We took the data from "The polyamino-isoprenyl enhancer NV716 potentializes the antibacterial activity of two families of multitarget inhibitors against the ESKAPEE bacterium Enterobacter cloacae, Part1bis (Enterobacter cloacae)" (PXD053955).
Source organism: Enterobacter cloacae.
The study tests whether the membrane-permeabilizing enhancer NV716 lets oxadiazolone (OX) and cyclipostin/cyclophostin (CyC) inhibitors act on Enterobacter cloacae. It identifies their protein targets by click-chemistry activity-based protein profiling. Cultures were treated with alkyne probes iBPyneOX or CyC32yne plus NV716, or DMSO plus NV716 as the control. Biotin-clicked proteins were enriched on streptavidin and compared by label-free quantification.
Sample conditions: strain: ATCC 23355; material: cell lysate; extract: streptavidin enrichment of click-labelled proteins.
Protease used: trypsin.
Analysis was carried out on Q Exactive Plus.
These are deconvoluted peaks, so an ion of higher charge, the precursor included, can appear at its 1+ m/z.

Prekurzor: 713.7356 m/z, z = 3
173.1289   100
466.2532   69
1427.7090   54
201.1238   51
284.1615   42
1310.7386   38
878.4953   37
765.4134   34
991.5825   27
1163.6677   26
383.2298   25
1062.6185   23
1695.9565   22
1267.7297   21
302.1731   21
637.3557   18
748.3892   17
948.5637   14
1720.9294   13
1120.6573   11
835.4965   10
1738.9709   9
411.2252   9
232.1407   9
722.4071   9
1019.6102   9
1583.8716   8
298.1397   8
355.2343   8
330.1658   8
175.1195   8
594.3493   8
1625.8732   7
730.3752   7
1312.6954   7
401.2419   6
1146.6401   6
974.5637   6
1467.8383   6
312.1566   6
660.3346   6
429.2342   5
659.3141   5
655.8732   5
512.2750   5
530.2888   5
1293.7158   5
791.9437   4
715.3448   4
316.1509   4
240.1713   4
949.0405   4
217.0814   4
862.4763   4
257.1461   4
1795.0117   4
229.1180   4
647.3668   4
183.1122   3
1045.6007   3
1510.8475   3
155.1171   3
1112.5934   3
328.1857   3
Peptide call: SLTVLDTVFTALLQK[Carbamyl]PHGR (0.90)
PTMs: carbamylation on K15 | Theoretical neutral mass: 2138.1848 Da | Precursor mass error: +0.1 ppm | Share of listed intensity explained: 71% | Protein: 3-dehydroquinate synthase (aroB, A0ABD0BLS1) | Residues: 77-95 | Species: Enterobacter cloacae | Precursor neutral mass: 2138.185 Da | Residues whose order the peaks leave open: S1-L2, T7-V8, P16-H17
Identified fragments: a2 = 173.1289, y1 = 175.1195, b2-H2O = 183.1122, b2 = 201.1238, int DT = 217.0814, int LD = 229.1180, y2 = 232.1407, b3-H2O = 284.1615, int DTV-H2O = 298.1397, b3 = 302.1731, int LDT-H2O = 312.1566, int DTV = 316.1509, int VLD = 328.1857, int LDT = 330.1658, int LLQ = 355.2343, b4-H2O = 383.2298, b4 = 401.2419, int TVLD = 429.2342, y4 = 466.2532, y5 = 637.3557, y11^2+ = 655.8732, y6-NH3 = 748.3892, y6 = 765.4134, y7 = 878.4953, y8-NH3 = 974.5637, y8 = 991.5825, y9-NH3 = 1045.6007, y9 = 1062.6185, y10-NH3 = 1146.6401, y10 = 1163.6677, y11-NH3 = 1293.7158, y11 = 1310.7386, y13 = 1510.8475, y14 = 1625.8732, y15 = 1738.9709